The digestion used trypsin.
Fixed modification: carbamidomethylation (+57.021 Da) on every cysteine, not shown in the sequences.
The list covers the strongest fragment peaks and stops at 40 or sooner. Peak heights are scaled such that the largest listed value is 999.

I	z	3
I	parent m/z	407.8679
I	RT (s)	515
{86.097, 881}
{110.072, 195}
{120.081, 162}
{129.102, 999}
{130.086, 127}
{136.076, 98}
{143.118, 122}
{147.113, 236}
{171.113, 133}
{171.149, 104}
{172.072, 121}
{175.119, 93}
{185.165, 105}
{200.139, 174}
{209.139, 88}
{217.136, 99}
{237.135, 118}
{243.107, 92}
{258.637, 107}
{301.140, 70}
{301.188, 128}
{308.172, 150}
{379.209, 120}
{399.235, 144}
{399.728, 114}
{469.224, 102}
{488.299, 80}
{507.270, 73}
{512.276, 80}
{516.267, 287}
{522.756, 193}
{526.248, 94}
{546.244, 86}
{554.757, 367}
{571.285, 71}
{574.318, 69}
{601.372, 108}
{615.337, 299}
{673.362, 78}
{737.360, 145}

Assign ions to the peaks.
y1 +K (147.113); y4 +GM[Oxidation]R (507.270); y6 +TE (737.360); y8^2 +AE (469.224); y9^2 +N (526.248); y10^2 +G (554.757); b2 +LG (171.113); y1-H2O (129.102); y1-NH3 (130.086); y6-CH4SO (673.362); y10-CH4SO^2 (522.756); y10-NH3^2 (546.244); a2 (143.118); GNA internal (243.107); L/I immonium (86.097)

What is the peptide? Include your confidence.
#1 LGNAETEGM[Oxidation]RK (prob. 99%)

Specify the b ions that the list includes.
b2.

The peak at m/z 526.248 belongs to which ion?
At m/z 526.248: y9^2, corresponding to the last 9 residues (NAETEGMRK), charge 2+.